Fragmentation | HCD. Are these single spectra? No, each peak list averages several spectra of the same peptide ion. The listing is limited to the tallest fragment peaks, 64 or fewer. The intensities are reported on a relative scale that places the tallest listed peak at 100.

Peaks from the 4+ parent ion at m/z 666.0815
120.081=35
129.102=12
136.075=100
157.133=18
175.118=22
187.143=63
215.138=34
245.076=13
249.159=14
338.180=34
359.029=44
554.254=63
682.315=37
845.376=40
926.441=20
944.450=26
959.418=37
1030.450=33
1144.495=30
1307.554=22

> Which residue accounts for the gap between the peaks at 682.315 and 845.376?
Observed difference: 163.061. Matching residue: tyrosine (Y). Residue mass: 163.063.

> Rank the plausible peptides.
TLATELADELLAIYNANYQSEYR, 99%

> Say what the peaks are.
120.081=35 n/a
129.102=12 n/a
136.075=100 imm. Y
157.133=18 n/a
175.118=22 y_1+
187.143=63 a_2+
215.138=34 b_2+
245.076=13 DE internal
249.159=14 n/a
338.180=34 y_2+
359.029=44 n/a
554.254=63 y_4+
682.315=37 y_5+
845.376=40 y_6+
926.441=20 b_9-H2O+
944.450=26 b_9+
959.418=37 y_7+
1030.450=33 y_8+
1144.495=30 y_9+
1307.554=22 y_10+